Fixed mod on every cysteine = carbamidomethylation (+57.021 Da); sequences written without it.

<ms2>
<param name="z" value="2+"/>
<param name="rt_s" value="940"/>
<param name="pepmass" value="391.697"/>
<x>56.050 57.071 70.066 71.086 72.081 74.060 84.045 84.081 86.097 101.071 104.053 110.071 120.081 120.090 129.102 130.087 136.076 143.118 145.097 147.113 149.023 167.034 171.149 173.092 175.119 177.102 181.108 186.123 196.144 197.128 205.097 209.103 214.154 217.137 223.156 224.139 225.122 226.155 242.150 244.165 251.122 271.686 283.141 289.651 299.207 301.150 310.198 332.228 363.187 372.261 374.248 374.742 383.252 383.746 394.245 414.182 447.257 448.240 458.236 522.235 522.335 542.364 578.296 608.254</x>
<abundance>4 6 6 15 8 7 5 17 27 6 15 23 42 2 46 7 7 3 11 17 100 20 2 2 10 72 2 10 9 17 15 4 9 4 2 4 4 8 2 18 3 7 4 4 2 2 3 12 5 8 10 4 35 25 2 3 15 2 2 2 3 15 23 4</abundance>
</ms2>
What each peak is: [(147.113, "y1"), (332.228, "y3"), (447.257, "y4"), (578.296, "y5"), (289.651, "y5^2"), (363.187, "y6^2"), (205.097, "b2"), (129.102, "y1-H2O"), (130.087, "y1-NH3"), (177.102, "a2"), (301.150, "internal DGK"), (84.081, "imm(K-NH3)"), (104.053, "imm(M)"), (120.081, "imm(F)")]
Interpretation: GFMDGKK
How sure: high
Mods: none; Calculated monoisotopic mass: 781.3793 Da; Neutral mass: 781.379 Da; Order taken from the database: G5-K6

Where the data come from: Source organism: Nasonia vitripennis. Cleavage enzyme: trypsin. Instrument used: Q Exactive HF.